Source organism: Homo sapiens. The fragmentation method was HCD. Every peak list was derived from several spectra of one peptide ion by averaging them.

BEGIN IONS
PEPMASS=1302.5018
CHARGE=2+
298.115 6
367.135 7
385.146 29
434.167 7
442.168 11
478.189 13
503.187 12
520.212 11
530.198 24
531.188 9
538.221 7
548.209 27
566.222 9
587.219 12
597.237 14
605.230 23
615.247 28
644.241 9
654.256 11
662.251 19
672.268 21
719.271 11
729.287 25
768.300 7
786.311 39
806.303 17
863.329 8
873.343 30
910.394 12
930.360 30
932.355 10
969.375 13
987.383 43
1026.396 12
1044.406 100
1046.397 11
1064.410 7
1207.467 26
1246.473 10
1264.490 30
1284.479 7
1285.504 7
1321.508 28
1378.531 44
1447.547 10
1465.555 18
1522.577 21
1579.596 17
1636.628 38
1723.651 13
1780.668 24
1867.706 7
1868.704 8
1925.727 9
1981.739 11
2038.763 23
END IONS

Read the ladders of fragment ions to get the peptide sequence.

The precursor ion (m/z 1302.5018, charge 2+) has a neutral mass of 2602.989 Da.

y series, C-terminal end first, starting from the mass of water plus a proton (19.018):
y? 478.189: +459.171 = a gap, not read here
y? 615.247: +137.058 = H
y? 672.268: +57.021 = G
y? 729.287: +57.019 = G
y? 786.311: +57.024 = G
y? 873.343: +87.032 = S
y? 930.360: +57.017 = G
y? 987.383: +57.023 = G
y? 1044.406: +57.023 = G
y? 1207.467: +163.061 = Y
y? 1264.490: +57.023 = G
y? 1321.508: +57.018 = G
y? 1378.531: +57.023 = G
y? 1465.555: +87.024 = S
y? 1522.577: +57.022 = G
y? 1579.596: +57.019 = G
y? 1636.628: +57.032 = G
y? 1723.651: +87.023 = S
y? 1780.668: +57.017 = G
y? 1867.706: +87.038 = S
y? 1981.739: +114.033 = a gap consistent with N, or G + G
y? 2038.763: +57.024 = G
Final y -> MH+: 565.23 = a gap, not read here

Reading, N- to C-terminus: [565.23 Da]G[114.033 Da]SGSGGGSGGGYGGGSGGGH[459.171 Da] (unresolved stretches are given as masses).

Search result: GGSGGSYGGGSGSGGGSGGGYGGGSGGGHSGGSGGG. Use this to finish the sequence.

GGSGGSY weighs 565.213, for the gap of 565.23.
GG weighs 114.043, for the gap of 114.033.
SGGSGGG weighs 459.171, for the gap of 459.171.
Calculated mass 2602.989 Da; observed 2602.989 Da.

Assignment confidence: near certain, 99%
Annotated peaks:
298.115 → b_5-H2O+
385.146 → b_6-H2O+
478.189 → y_7+
538.221 → a_7+
548.209 → b_7-H2O+
566.222 → b_7+
597.237 → y_8-H2O+
605.230 → b_8-H2O+
615.247 → y_8+
654.256 → y_9-H2O+
662.251 → b_9-H2O+
672.268 → y_9+
719.271 → b_10-H2O+
729.287 → y_10+
768.300 → y_11-H2O+
786.311 → y_11+
806.303 → b_11-H2O+
863.329 → b_12-H2O+
873.343 → y_12+
930.360 → y_13+
969.375 → y_14-H2O+
987.383 → y_14+
1026.396 → y_15-H2O+
1044.406 → y_15+
1064.410 → b_15-H2O+
1207.467 → y_16+
1246.473 → y_17-H2O+
1264.490 → y_17+
1321.508 → y_18+
1378.531 → y_19+
1447.547 → y_20-H2O+
1465.555 → y_20+
1522.577 → y_21+
1579.596 → y_22+
1636.628 → y_23+
1723.651 → y_24+
1780.668 → y_25+
1867.706 → y_26+
1868.704 → y_26+ isotope
1981.739 → y_28+
2038.763 → y_29+